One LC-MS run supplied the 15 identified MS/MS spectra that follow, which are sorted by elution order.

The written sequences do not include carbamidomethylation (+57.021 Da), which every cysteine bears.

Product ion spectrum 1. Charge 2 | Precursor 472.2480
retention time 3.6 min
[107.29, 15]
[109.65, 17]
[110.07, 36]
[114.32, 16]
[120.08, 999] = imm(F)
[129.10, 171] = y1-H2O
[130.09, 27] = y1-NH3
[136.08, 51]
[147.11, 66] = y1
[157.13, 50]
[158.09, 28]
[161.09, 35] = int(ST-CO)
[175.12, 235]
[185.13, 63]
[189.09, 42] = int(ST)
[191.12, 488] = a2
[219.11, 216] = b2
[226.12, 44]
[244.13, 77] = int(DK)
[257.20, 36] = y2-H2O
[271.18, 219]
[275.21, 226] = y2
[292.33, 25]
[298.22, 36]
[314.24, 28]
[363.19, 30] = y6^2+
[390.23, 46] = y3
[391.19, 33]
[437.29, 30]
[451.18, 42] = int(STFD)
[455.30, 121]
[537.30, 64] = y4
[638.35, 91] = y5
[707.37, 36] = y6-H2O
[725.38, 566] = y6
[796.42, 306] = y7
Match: FASTFDKK
Reliability: 99%
Runners-up: none
PTMs: none; Elemental formula: C44H66N10O13; Intensity explained: 77%; Bonds covered: 7 of 7; Neutral mass: 942.481 Da

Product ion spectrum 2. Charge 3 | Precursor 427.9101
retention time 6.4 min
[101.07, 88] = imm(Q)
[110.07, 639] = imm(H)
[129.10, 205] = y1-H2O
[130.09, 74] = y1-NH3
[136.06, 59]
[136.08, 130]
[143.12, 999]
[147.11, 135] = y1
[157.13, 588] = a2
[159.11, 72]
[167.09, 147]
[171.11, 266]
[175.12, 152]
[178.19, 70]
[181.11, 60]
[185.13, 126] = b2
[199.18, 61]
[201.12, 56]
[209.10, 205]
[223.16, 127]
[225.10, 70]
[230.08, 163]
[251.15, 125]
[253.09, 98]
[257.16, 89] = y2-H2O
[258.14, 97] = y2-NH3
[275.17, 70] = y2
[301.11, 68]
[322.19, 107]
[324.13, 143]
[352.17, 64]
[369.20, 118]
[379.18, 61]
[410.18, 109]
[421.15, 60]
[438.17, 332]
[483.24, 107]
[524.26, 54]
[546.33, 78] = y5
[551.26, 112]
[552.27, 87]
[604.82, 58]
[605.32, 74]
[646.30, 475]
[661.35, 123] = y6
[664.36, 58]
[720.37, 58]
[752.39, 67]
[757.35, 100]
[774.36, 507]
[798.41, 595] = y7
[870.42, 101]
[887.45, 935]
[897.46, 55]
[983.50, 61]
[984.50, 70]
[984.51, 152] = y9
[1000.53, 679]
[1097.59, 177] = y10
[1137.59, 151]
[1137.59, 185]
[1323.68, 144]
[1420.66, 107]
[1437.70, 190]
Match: ALLSVHDTVAQK
Reliability: 99%
Runners-up: none
PTMs: none; Elemental formula: C56H96N16O18; Intensity explained: 28%; Bonds covered: 7 of 11; Neutral mass: 1280.708 Da

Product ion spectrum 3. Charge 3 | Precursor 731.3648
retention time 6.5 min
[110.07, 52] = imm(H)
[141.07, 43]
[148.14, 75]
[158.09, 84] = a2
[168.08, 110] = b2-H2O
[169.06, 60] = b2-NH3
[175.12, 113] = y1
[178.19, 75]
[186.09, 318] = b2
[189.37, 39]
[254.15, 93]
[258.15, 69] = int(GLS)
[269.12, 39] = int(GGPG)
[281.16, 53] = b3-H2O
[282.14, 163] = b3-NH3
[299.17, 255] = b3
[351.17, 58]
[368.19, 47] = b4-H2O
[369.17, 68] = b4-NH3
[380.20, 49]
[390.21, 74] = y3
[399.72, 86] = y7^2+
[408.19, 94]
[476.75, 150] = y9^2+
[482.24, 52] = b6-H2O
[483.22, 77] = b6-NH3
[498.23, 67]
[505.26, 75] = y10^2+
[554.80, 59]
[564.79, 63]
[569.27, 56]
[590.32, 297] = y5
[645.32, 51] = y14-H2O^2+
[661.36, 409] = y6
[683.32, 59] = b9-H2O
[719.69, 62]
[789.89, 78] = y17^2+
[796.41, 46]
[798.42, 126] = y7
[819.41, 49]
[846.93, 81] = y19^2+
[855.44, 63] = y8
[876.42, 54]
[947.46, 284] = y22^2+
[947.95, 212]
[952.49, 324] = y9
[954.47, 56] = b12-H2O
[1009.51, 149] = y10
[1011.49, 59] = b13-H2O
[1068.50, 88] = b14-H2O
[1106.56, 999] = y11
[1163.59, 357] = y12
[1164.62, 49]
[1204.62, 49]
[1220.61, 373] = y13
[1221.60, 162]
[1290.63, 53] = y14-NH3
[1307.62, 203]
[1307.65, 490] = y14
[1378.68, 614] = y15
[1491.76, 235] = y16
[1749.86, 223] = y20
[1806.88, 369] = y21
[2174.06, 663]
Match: QGLSGGGGSLASGGPGPGHASLSQR
Reliability: 99%
Runners-up: none
PTMs: none; Elemental formula: C89H146N32O33; Intensity explained: 77%; Bonds covered: 20 of 24; Neutral mass: 2191.073 Da

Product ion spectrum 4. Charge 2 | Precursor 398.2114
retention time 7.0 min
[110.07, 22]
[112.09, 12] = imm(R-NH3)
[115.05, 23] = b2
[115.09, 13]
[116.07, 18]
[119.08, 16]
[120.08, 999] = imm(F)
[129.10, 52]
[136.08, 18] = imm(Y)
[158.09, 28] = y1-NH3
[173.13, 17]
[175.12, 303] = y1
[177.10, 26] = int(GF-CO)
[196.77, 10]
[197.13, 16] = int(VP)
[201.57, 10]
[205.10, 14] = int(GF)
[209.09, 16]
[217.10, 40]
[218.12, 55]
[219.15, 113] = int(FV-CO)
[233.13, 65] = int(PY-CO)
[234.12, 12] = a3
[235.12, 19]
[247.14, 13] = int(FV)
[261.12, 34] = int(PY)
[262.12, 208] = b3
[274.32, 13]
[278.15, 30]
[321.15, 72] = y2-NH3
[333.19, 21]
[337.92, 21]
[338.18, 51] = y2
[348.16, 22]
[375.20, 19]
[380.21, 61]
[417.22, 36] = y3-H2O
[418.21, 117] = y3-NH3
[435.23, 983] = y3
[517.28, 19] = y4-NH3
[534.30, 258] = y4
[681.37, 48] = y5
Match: GGFVPYR
Reliability: 99%
Runners-up: none
PTMs: none; Elemental formula: C38H54N10O9; Intensity explained: 88%; Bonds covered: 5 of 6; Neutral mass: 794.408 Da

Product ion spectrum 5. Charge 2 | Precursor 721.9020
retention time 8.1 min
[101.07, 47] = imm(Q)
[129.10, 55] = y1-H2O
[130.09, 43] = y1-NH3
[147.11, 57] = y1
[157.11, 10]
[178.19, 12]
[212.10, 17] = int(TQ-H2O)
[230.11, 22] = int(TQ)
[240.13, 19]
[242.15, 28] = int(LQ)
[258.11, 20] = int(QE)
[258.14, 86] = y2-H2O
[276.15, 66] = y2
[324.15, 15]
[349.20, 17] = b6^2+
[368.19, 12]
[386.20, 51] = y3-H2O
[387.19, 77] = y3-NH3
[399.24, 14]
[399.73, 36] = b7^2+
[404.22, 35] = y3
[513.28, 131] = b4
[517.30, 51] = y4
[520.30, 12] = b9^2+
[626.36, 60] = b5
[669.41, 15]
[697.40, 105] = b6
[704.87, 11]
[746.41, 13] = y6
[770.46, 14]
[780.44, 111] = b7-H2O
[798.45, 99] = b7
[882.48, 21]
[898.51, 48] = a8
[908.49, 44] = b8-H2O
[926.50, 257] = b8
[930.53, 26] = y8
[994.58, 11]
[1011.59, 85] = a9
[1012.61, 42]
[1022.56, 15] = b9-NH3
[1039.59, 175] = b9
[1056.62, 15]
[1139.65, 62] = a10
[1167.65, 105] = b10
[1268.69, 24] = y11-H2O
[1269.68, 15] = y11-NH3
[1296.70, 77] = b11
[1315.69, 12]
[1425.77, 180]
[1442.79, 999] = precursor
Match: RLQDLATQLQEK
Reliability: 99%
Runners-up: none
PTMs: none; Elemental formula: C61H107N19O21; Intensity explained: 89%; Bonds covered: 8 of 11; Neutral mass: 1441.789 Da

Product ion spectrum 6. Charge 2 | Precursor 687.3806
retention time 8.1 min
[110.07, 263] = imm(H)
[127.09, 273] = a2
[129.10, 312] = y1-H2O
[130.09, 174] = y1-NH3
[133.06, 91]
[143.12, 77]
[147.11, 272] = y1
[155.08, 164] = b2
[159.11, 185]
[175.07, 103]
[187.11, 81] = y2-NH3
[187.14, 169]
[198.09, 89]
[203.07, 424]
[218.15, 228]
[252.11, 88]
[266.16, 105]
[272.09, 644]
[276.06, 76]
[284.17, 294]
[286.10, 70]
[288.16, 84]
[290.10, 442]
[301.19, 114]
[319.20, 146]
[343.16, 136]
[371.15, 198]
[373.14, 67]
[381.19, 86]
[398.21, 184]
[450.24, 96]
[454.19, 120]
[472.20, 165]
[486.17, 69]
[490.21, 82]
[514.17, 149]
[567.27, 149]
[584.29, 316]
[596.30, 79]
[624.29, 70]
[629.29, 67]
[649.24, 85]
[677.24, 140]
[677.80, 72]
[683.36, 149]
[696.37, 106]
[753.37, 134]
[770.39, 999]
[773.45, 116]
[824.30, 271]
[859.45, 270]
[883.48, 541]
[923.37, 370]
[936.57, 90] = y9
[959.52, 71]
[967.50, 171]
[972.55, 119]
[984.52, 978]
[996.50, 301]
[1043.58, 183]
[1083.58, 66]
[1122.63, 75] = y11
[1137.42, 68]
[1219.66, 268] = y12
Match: GPPGEVIHLNVGGK
Reliability: 90%
Runners-up: none
PTMs: none; Elemental formula: C61H100N18O18; Intensity explained: 16%; Bonds covered: 4 of 13; Neutral mass: 1372.747 Da
Probable co-eluting peptide: SDSVTISVWNHK, 2+, precursor 686.85. Ions: b2 203.07, y2 284.17, b3 290.10, y3 398.21, b5 490.21, y4 584.29, y5 683.36, y6 770.39, y7 883.48, y8 984.52

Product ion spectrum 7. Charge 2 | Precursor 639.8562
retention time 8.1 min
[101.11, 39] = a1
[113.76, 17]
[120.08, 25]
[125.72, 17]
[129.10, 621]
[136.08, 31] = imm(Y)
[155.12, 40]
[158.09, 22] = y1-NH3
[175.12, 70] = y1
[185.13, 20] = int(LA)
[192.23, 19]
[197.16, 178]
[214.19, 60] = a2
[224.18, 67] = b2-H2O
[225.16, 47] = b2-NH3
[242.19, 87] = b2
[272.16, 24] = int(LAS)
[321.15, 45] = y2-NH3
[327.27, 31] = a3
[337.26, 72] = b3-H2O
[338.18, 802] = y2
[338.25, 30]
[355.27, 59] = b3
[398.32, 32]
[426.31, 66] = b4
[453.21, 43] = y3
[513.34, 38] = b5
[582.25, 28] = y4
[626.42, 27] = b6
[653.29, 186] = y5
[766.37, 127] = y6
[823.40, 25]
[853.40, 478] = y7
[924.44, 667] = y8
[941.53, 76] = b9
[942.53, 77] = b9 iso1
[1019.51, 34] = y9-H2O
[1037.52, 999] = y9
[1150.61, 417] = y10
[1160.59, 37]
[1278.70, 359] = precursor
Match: KLLASIAEDYR
Reliability: 99%
Runners-up: none
PTMs: none; Elemental formula: C57H95N15O18; Intensity explained: 83%; Bonds covered: 10 of 10; Neutral mass: 1277.698 Da

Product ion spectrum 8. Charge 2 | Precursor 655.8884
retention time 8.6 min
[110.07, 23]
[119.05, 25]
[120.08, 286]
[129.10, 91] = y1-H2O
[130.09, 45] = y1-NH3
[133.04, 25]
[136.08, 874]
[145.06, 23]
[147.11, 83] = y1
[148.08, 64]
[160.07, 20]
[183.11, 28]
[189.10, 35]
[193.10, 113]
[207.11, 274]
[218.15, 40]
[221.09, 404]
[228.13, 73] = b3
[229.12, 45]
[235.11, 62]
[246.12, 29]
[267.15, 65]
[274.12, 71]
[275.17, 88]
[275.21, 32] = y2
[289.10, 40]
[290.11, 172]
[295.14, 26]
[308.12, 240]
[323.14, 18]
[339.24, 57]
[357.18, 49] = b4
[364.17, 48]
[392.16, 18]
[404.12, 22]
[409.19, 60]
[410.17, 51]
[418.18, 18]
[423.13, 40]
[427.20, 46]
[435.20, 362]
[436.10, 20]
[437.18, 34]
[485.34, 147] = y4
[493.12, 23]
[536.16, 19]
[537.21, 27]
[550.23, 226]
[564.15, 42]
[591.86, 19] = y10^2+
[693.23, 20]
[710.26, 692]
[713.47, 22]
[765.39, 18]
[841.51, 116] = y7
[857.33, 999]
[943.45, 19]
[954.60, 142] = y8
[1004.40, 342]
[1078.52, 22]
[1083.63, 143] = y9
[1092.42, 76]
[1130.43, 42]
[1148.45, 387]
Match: GAVELENLPLKK
Reliability: 90%
Runners-up: none
PTMs: none; Elemental formula: C59H103N15O18; Intensity explained: 12%; Bonds covered: 7 of 11; Neutral mass: 1309.762 Da

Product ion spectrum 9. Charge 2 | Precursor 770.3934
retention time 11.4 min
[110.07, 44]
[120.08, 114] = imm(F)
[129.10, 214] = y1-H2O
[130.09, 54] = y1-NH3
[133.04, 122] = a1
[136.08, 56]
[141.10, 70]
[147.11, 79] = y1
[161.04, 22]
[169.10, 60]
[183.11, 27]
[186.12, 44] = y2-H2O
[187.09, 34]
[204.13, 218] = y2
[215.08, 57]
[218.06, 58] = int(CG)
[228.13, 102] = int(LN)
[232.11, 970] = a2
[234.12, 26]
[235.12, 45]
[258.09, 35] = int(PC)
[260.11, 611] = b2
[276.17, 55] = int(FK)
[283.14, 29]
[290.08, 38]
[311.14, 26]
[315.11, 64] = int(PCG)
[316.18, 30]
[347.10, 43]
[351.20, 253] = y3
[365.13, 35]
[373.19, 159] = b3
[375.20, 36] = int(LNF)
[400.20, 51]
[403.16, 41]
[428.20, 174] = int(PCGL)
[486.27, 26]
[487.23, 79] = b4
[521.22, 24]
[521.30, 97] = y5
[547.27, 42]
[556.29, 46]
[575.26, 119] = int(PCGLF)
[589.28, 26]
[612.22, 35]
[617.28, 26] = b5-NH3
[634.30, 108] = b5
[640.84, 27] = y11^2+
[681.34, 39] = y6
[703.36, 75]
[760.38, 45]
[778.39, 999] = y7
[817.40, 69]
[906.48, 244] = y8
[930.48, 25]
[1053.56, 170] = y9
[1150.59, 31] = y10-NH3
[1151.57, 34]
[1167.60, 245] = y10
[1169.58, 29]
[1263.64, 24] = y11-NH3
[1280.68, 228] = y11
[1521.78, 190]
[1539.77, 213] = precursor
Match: CVLNFKPCGLFGK
Reliability: 99%
Runners-up: none
PTMs: only the fixed ones; Elemental formula: C70H110N18O17S2; Intensity explained: 81%; Bonds covered: 10 of 12; Neutral mass: 1538.772 Da

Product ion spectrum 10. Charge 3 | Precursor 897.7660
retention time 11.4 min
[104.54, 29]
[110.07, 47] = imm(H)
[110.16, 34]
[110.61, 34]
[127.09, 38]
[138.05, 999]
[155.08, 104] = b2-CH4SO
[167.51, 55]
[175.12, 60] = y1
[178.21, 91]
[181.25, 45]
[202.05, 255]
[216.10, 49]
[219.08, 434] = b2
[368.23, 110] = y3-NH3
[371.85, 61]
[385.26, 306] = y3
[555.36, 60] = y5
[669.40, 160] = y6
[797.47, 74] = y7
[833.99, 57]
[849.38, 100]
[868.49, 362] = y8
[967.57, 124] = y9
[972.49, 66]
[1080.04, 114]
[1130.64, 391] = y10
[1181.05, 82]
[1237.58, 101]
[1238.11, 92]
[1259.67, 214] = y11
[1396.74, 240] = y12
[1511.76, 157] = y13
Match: AM(ox)IDSGASGNFIDHEYVAQNGIPLR
Reliability: 99%
Runners-up: none
PTMs: oxidation on M2; Elemental formula: C116H179N33O39S; Intensity explained: 55%; Bonds covered: 12 of 24; Neutral mass: 2690.276 Da

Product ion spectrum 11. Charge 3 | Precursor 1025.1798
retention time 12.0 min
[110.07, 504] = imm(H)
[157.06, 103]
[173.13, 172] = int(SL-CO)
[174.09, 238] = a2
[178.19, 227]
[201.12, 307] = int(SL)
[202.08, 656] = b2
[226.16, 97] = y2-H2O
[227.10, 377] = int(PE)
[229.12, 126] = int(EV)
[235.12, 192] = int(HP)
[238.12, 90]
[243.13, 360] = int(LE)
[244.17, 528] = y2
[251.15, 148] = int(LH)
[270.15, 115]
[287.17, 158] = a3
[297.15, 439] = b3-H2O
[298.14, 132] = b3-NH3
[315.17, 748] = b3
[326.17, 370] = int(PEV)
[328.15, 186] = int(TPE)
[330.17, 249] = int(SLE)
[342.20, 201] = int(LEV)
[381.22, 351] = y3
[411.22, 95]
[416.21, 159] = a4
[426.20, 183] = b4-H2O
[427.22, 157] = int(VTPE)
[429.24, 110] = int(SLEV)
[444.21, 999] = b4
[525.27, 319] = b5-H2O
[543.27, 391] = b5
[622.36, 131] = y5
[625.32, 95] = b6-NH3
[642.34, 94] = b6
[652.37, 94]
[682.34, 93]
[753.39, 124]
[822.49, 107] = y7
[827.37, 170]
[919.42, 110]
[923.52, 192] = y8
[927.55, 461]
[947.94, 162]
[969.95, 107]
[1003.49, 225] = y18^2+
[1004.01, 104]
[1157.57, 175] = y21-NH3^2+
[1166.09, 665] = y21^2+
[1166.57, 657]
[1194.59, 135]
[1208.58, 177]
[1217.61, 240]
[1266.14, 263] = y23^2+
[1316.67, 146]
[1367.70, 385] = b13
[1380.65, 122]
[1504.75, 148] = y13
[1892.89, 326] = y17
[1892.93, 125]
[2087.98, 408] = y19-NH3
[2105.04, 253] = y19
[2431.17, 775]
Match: NSLEVVTPEVLGESDHGNCITSLQLHPK
Reliability: 99%
Runners-up: none
PTMs: only the fixed ones; Elemental formula: C131H213N37O46S; Intensity explained: 74%; Bonds covered: 16 of 27; Neutral mass: 3072.518 Da

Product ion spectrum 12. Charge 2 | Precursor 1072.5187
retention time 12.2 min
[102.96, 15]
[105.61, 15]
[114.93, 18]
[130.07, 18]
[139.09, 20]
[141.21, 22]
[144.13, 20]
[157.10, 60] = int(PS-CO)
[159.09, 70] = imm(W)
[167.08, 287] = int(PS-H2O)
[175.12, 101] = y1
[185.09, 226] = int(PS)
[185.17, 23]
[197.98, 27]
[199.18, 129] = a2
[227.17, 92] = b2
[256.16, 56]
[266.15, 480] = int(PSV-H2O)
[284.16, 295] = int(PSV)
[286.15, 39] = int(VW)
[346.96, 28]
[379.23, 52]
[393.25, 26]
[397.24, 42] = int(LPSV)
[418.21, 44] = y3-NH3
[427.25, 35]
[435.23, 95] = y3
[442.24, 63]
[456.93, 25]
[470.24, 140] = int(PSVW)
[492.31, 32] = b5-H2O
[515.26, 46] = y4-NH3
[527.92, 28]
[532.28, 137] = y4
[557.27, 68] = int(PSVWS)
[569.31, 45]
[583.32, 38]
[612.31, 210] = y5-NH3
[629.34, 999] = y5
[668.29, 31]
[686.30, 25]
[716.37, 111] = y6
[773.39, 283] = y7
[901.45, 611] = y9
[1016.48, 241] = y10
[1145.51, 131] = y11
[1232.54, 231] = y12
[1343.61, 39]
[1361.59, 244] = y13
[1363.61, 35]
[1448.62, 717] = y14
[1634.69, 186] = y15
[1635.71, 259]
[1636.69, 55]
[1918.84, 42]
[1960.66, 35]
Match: LLPSVWSESEDGAGSPPPYR
Reliability: 99%
Runners-up: none
PTMs: none; Elemental formula: C96H142N24O32; Intensity explained: 85%; Bonds covered: 14 of 19; Neutral mass: 2143.023 Da

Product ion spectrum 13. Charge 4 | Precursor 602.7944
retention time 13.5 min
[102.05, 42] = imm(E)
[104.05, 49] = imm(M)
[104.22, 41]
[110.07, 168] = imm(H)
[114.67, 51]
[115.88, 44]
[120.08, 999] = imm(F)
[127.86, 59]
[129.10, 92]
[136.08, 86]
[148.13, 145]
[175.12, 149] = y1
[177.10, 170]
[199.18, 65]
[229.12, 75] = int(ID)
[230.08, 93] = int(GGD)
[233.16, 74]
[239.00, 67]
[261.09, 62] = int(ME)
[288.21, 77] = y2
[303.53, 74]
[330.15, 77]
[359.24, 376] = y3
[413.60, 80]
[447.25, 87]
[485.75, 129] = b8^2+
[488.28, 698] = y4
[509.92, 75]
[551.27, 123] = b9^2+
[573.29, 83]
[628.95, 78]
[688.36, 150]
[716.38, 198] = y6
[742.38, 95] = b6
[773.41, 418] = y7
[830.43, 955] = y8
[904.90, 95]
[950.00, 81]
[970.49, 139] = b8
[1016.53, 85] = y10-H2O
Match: HDKLTFIDMEGSGFGGDLEALR
Reliability: 90%
Runners-up: none
PTMs: none; Elemental formula: C105H162N28O35S; Intensity explained: 74%; Bonds covered: 10 of 21; Neutral mass: 2407.148 Da

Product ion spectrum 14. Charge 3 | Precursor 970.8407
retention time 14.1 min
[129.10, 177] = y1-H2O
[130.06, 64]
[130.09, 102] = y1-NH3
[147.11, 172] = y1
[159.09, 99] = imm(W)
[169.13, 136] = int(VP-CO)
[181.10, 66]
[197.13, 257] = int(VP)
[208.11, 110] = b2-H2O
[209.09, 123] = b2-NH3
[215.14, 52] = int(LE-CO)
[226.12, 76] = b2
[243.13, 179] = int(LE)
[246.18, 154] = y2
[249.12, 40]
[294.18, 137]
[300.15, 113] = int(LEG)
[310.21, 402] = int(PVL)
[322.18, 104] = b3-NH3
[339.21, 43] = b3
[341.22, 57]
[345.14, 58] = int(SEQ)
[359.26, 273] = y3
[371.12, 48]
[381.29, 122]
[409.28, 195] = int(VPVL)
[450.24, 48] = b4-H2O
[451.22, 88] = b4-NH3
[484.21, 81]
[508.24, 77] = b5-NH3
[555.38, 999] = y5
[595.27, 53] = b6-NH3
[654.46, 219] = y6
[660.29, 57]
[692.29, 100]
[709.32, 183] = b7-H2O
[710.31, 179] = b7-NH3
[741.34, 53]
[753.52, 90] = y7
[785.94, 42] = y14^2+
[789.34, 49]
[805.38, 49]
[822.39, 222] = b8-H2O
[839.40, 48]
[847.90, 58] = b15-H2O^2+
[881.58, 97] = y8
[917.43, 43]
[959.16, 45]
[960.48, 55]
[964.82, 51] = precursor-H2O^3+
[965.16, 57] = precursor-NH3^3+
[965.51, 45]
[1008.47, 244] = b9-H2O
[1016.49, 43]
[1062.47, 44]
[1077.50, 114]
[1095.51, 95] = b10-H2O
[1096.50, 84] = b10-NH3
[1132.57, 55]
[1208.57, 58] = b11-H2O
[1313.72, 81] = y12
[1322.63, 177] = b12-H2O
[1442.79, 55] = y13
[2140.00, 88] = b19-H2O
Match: QPLEGSDLWSLNKEDTSEQVVPVLVK
Reliability: 90%
Runners-up: none
PTMs: none; Elemental formula: C129H208N32O44; Intensity explained: 81%; Bonds covered: 12 of 25; Neutral mass: 2909.500 Da

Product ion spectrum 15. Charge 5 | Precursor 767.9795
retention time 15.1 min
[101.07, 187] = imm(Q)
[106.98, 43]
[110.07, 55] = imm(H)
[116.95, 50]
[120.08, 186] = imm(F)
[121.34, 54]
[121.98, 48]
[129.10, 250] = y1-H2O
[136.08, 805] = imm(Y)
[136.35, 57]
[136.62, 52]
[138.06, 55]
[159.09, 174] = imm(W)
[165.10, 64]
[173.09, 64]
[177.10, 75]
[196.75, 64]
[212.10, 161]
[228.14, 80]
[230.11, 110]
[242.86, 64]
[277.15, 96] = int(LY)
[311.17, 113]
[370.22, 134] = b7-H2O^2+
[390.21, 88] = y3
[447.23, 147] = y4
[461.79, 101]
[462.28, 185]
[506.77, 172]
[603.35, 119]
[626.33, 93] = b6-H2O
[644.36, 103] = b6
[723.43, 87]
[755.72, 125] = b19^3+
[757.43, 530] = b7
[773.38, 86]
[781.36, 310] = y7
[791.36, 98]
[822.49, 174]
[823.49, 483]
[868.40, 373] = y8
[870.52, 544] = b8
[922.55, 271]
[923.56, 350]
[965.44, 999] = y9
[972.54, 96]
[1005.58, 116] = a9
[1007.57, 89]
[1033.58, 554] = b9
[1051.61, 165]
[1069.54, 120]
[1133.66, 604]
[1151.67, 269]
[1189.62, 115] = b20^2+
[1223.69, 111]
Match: RPFGVSLLYIGWDKHYGFQLYQSDPSGNYGGWK
Reliability: 90%
Runners-up: none
PTMs: none; Elemental formula: C182H251N45O48; Intensity explained: 56%; Bonds covered: 11 of 32; Neutral mass: 3834.861 Da

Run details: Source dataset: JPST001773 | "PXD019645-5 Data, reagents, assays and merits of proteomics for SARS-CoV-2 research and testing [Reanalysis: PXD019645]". Cleavage enzyme: trypsin. For these measurements the instrument was Orbitrap Fusion Lumos.